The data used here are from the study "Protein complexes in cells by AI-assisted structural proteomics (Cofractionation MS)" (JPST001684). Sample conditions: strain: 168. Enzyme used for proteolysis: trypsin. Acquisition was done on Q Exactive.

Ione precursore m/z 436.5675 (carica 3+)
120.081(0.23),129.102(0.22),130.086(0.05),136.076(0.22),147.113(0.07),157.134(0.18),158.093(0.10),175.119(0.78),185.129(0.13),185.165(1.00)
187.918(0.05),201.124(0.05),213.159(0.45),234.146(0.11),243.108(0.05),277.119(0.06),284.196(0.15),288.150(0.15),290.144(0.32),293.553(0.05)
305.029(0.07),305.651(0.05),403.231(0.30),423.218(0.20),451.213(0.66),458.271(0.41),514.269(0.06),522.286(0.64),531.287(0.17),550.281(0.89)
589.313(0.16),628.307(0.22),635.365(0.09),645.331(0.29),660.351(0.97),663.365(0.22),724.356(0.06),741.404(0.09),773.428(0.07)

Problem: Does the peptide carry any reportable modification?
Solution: No.

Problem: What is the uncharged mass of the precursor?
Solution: Neutral mass = 3 × (m/z − 1.00728) = 1306.681 Da.

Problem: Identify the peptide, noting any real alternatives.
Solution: RMYVLNQLDR, 0.99

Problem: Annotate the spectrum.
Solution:
- 136.076: immonium Y
- 158.093: y1-17
- 175.119: y1
- 185.165: internal-VL-28
- 213.159: internal-VL
- 243.108: internal-NQ
- 288.150: b2
- 290.144: y2
- 403.231: y3
- 423.218: a3
- 451.213: b3
- 522.286: a4
- 531.287: y4
- 550.281: b4
- 628.307: y5-17
- 645.331: y5
- 663.365: b5